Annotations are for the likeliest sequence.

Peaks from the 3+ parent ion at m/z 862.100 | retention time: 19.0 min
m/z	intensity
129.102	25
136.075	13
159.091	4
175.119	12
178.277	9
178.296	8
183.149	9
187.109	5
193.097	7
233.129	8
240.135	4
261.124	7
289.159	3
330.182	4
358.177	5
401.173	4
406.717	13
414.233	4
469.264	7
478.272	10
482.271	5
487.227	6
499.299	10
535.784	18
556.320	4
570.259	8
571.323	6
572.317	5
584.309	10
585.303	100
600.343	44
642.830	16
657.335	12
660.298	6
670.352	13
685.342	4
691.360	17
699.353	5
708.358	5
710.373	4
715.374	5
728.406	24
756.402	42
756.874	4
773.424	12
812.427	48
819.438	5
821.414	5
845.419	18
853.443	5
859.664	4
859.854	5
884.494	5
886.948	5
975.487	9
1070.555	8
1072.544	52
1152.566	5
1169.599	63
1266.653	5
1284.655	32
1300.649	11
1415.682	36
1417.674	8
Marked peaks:
m/z 136.08: immonium Y
m/z 175.12: y1
m/z 233.13: int PY-CO
m/z 261.12: int PY
m/z 358.18: int PPY
m/z 406.72: y7 2+
m/z 414.23: int VKAD
m/z 469.26: b10-H2O 2+
m/z 478.27: b10 2+
m/z 482.27: y4-NH3
m/z 487.23: b5
m/z 499.30: y4
m/z 535.78: b11 2+
m/z 570.26: int PPYPD
m/z 585.30: y10 2+
m/z 600.34: y5
m/z 642.83: b13 2+
m/z 657.34: b7
m/z 699.35: b14-H2O 2+
m/z 708.36: b14 2+
m/z 715.37: y6
m/z 728.41: a8
m/z 756.40: b8
m/z 756.87: b15 2+
m/z 812.43: y7
m/z 884.49: b9
m/z 886.95: b17 2+
m/z 975.49: y8
m/z 1070.56: b11
m/z 1072.54: y9
m/z 1152.57: y10-NH3
m/z 1169.60: y10
m/z 1266.65: b13-H2O
m/z 1284.66: b13
m/z 1300.65: y11
m/z 1415.68: b14
Likeliest peptide: DRGSALGVKADVDMPPYPDTPVQR
Probability: 99%
Modifications: none
Elemental formula: C111H178N32O37S
Calculated monoisotopic mass: 2583.2751 Da
Bond coverage: 15 of 23
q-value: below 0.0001
Protein match: Tudor domain-containing protein 7 (Tdrd7, Q8K1H1)
Protein positions: 145-168
Species: Mus musculus

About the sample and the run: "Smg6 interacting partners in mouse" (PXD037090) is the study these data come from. The sample is from Mus musculus. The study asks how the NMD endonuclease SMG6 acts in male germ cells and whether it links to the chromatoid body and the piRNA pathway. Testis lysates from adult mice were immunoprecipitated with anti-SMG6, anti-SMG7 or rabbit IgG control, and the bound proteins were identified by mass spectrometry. The digesting enzyme was trypsin. The fragmentation method was HCD, and the measurements were made on LTQ Orbitrap Elite.